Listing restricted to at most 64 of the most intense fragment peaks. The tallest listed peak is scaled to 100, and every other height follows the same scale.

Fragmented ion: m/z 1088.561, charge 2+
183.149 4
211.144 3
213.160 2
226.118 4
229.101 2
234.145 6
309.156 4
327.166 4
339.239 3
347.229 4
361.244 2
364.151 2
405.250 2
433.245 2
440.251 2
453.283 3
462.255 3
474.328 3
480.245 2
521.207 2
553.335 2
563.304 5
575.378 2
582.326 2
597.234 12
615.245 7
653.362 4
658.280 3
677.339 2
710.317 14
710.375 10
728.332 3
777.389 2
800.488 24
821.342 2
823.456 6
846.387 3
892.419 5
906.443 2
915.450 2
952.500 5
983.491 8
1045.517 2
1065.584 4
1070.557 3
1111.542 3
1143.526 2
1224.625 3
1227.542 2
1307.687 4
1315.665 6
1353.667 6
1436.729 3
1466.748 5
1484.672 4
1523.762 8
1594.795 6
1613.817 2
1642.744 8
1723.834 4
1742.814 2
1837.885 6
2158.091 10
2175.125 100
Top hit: PLKNEASENQLEIFTDISK, probability 99%
Mods: none; Elemental formula: C95H154N24O34; Intensity explained: 31%; Bond coverage: 15 of 18; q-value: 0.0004; Source protein: Nucleoporin NUP82 (NUP82, P40368); Measured neutral mass: 2175.107 Da; Cleavage: one end was not made by the enzyme; Stretches of unproven order: P1-L2, N9-Q10, S18-K19
Fragment assignments:
y6+	710.38
y13+	1523.76
y14+	1594.80
b12+	1353.67
y2+	234.15
y7+	823.46
y16+	1837.89
y8+	952.50
y5+	563.30
b13+	1466.75
y3+	347.23
y15+	1723.83
y9+	1065.58
y11+	1307.69
a2+	183.15
b6+	653.36
y4+	462.26
b2+	211.14
y12+	1436.73
b11+	1224.63
b4+	453.28
b3+	339.24
b10+	1111.54
b16++	915.45
b5+	582.33
b14+	1613.82
int. FTD	364.15
b12++	677.34
b16-H2O++	906.44

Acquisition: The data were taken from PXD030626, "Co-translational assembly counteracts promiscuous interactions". In terms of species, the sample is from Saccharomyces cerevisiae. Sample conditions: material: affinity pull-down eluate. Cleavage enzyme: trypsin. The data come from Orbitrap Fusion Lumos. Where isotope peaks gave a fragment's charge, it was converted to its singly charged m/z.